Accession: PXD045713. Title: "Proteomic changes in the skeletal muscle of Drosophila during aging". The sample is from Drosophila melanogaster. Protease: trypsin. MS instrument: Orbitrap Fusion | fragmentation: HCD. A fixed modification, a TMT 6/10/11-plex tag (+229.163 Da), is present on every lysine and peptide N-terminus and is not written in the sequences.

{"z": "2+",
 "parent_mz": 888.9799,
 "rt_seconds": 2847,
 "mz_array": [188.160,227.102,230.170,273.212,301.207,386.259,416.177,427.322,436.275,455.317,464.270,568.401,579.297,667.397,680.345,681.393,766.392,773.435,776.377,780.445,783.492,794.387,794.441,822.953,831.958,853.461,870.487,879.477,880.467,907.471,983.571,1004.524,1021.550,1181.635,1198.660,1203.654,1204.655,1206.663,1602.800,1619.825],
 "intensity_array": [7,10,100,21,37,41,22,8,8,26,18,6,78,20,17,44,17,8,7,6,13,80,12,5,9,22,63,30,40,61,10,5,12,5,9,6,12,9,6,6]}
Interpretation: AYDTNLPKPEGN
Probability: 99%
Explained intensity: 84%
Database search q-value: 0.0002
Neutral mass: 1775.945 Da
Peak identities: int(PE) = 227.102, tag ion = 230.170, a1 = 273.212, b1 = 301.207, y4 = 416.177, int(PK-CO) = 427.322, a2 = 436.275, int(PK) = 455.317, b2 = 464.270, int(LPK) = 568.401, b3 = 579.297, b4 = 680.345, b8^2 = 681.393, a5 = 766.392, y5 = 773.435, b5-H2O = 776.377, b5 = 794.387, b10^2 = 794.441, b11^2 = 822.953, y6-NH3 = 853.461, y6 = 870.487, a6 = 879.477, parent-NH3^2 = 880.467, b6 = 907.471, y7 = 983.571, b7 = 1004.524, y9-NH3 = 1181.635, y9 = 1198.660